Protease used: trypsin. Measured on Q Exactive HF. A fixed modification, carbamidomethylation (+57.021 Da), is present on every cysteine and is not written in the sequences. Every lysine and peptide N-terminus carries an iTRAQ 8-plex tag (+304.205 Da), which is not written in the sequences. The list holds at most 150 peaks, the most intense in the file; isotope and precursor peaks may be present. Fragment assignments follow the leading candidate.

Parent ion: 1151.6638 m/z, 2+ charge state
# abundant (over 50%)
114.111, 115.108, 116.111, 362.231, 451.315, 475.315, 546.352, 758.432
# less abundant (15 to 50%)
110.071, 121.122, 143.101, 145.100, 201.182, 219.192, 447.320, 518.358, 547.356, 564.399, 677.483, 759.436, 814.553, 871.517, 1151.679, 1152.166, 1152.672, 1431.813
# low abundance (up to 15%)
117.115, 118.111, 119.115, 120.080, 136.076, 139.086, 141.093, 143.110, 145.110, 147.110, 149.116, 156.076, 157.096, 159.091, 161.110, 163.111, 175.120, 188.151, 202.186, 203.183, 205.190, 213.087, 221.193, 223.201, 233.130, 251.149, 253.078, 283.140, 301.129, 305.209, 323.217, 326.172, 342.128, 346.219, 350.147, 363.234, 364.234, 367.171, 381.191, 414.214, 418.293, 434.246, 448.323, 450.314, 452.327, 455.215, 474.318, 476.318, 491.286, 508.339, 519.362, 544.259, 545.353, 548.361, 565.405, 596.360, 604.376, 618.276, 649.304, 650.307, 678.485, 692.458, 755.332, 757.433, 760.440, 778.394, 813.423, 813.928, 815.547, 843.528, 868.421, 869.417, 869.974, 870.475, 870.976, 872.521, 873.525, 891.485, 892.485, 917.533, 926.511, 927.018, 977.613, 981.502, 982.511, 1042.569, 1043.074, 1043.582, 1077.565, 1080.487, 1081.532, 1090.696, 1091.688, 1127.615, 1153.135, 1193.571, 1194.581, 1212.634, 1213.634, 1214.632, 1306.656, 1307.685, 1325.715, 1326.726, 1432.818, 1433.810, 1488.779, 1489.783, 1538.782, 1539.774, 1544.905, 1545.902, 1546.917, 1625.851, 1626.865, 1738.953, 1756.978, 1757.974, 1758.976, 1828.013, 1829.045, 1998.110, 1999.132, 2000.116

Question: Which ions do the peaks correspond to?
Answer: 451.315 (y1 +K), 564.399 (y2 +I), 677.483 (y3 +L), 814.553 (y4 +H), 977.613 (y5 +Y), 1090.696 (y6 +L), 1431.813 (y9 +PED), 1544.905 (y10 +I), 1756.978 (y12 +PD), 1828.013 (y13 +A), 362.231 (b1 +G), 475.315 (b2 +L), 546.352 (b3 +A), 758.432 (b5 +PD), 871.517 (b6 +I), 1212.634 (b9 +PED), 1325.715 (b10 +L), 1488.779 (b11 +Y), 1625.851 (b12 +H), 813.423 (b12++), 1738.953 (b13 +L), 869.974 (b13++), 926.511 (b14++ +I), 447.320 (a2), 518.358 (a3), 213.087 (int. PD), 251.149 (int. HL), 301.129 (int. YH), 326.172 (int. PDI), 342.128 (int. PED), 364.234 (int. HLI), 414.214 (int. LYH), 455.215 (int. DIPE), 618.276 (int. PEDLY), 755.332 (int. PEDLYH), 110.071 (imm(H)), 136.076 (imm(Y)), 114.111 (reporter ion), 115.108 (reporter ion), 116.111 (reporter ion), 117.115 (reporter ion), 118.111 (reporter ion), 119.115 (reporter ion), 121.122 (reporter ion), 363.234 (b1 isotope), 448.323 (a2 isotope), 476.318 (b2 isotope), 519.362 (a3 isotope), 547.356 (b3 isotope), 548.361 (b3 2nd isotope), 565.405 (y2 isotope), 678.485 (y3 isotope), 759.436 (b5 isotope), 760.440 (b5 2nd isotope), 813.928 (b12++ isotope), 870.475 (b13++ isotope), 870.976 (b13++ 2nd isotope), 872.521 (b6 isotope), 873.525 (b6 2nd isotope), 927.018 (b14++ isotope), 1213.634 (b9 isotope), 1214.632 (b9 2nd isotope), 1326.726 (b10 isotope), 1432.818 (y9 isotope), 1433.810 (y9 2nd isotope), 1489.783 (b11 isotope), 1545.902 (y10 isotope), 1546.917 (y10 2nd isotope), 1626.865 (b12 isotope), 1757.974 (y12 isotope), 1758.976 (y12 2nd isotope)

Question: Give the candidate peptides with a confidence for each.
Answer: GLAPDIPEDLYHLIK - firm, 99%

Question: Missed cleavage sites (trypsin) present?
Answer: No missed cleavages.

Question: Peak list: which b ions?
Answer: b1, b2, b3, b5, b6, b9, b10, b11, b12, b13 and b14.